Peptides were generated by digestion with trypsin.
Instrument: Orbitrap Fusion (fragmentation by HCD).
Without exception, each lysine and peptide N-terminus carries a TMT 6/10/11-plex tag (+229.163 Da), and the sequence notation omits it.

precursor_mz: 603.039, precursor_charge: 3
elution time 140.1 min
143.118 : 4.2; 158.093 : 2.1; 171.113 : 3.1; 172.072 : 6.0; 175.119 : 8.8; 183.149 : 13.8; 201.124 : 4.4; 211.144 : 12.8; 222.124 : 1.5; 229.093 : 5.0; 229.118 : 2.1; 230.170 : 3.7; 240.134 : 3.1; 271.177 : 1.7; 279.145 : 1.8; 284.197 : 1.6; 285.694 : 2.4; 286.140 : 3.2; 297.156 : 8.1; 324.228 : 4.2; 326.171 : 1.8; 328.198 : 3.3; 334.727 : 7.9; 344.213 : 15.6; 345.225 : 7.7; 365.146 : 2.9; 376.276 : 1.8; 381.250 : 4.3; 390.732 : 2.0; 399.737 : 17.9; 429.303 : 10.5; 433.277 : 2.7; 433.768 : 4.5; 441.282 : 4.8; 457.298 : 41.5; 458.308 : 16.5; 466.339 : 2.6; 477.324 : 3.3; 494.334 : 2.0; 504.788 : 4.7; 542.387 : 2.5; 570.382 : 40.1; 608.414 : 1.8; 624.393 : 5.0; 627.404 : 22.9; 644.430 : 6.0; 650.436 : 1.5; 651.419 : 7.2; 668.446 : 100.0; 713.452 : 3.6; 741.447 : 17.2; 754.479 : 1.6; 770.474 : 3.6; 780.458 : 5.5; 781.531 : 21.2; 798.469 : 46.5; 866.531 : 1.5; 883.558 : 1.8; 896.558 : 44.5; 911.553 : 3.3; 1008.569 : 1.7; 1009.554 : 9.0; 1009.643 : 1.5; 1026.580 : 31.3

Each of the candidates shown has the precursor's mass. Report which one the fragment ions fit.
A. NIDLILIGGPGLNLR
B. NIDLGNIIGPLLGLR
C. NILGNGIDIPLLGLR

The peptide is NILGNGIDIPLLGLR (C). Matched b and y ions stand at 3 for A, 7 for B and 16 for C.

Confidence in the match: high
Identified fragments: LG-CO internal 143.118, y1-NH3 158.093, LG internal 171.113, GN internal 172.072, y1 175.119, IP-CO internal 183.149, ID-CO internal 201.124, IP internal 211.144, GNG internal 229.093, ID internal 229.118, whole tag 230.170, y2-NH3 271.177, ILG internal 284.197, GID internal 286.140, IPL internal 324.228, DIP internal 326.171, y3-NH3 328.198, y6++ 334.727, b1 344.213, y3 345.225, PLLG internal 381.250, a2 429.303, y4-NH3 441.282, b2 457.298, y4 458.308, PLLGL internal 494.334, a3 542.387, b3 570.382, b4 627.404, y6-NH3 651.419, y6 668.446, a5 713.452, b5 741.447, a6 770.474, b6-H2O 780.458, y7 781.531, b6 798.469, a7 883.558, y8 896.558, b7 911.553, b8-H2O 1008.569, b8-NH3 1009.554, y9 1009.643, b8 1026.580